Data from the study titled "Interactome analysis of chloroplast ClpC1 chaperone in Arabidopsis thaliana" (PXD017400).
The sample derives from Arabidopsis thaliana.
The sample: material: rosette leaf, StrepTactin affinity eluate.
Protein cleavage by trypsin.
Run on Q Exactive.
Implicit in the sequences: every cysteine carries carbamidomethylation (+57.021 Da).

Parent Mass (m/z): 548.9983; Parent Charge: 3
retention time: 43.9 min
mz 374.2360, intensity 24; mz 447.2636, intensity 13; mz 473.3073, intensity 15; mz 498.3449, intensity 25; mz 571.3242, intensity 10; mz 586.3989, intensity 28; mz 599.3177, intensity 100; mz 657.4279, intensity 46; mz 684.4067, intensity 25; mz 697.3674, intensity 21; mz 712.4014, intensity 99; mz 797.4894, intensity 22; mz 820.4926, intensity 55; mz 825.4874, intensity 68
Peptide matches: {"RALEEILYALVVQK": "99%"}
Calculated monoisotopic mass: 1643.9610 Da
Explained intensity: 92%
Observed mass: 1643.973 Da
Peak identities: 374.2360: y3, 447.2636: int(YALV), 473.3073: y4, 571.3242: a5, 586.3989: y5, 599.3177: b5, 657.4279: y6, 684.4067: a6, 712.4014: b6, 797.4894: a7, 820.4926: y7, 825.4874: b7